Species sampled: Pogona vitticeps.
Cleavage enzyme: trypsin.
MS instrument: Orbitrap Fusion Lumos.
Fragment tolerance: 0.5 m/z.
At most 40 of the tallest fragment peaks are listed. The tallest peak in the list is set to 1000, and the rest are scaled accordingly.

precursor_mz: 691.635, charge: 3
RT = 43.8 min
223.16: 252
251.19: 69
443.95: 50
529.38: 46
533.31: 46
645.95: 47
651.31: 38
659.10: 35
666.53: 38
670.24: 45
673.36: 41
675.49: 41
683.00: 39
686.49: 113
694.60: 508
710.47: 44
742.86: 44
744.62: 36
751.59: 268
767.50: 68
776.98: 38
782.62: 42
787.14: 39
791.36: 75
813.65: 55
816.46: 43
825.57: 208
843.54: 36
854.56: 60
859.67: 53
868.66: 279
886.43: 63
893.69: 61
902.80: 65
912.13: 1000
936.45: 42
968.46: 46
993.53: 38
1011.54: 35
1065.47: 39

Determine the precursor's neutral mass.
Multiplying (m/z − 1.00728) by 3 gives a neutral mass of 2071.883 Da.

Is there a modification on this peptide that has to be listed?
Yes. Mods: carbamidomethylation on C17.

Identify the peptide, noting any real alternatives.
1) SYSSFNPAMSDSNRPPC[+57.0215]R - 99%

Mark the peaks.
a2 223.16, b2 251.19, y7(2+) 443.95, y4 529.38, y11(2+) 645.95, y12(2+) 694.60, y13(2+) 751.59, b8 854.56, y15(2+) 868.66, y7 886.43, y16(2+) 912.13, y17(2+) 993.53